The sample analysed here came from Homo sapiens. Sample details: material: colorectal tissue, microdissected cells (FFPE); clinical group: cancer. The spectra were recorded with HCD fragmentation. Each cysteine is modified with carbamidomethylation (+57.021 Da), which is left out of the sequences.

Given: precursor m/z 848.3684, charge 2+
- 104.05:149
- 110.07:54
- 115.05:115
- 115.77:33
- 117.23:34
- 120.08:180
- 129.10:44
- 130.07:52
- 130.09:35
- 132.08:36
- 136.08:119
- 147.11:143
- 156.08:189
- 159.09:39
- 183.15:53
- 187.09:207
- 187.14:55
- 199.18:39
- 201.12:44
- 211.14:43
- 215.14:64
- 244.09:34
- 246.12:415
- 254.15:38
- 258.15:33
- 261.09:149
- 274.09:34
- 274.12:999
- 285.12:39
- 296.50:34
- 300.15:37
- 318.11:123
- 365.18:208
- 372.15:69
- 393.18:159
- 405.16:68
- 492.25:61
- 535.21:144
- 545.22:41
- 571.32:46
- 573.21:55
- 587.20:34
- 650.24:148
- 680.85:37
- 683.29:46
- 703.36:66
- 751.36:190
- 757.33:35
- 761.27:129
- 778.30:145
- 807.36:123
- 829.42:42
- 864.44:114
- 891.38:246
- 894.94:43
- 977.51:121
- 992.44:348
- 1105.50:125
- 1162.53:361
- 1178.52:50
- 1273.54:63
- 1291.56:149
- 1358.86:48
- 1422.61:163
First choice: SWMEGLTLQDYSEH - 99%
Modifications: none
Bond coverage: 12 of 13
Protein's organism: Homo sapiens
Precursor neutral mass: 1694.722 Da
Peak annotations: immonium M at 104.05 | immonium H at 110.07 | immonium Y at 136.08 | y1 at 156.08 | immonium W at 159.09 | internal-LT-28 at 187.14 | internal-LT at 215.14 | internal-QD at 244.09 | a2 at 246.12 | internal-ME at 261.09 | b2 at 274.12 | y2 at 285.12 | internal-EGL at 300.15 | internal-MEG at 318.11 | y3 at 372.15 | b3 at 405.16 | y4 at 535.21 | b5-18 at 573.21 | y5 at 650.24 | y6-17 at 761.27 | y6 at 778.30 | y7 at 891.38 | y8 at 992.44 | y9 at 1105.50 | y10 at 1162.53 | y11 at 1291.56 | y12 at 1422.61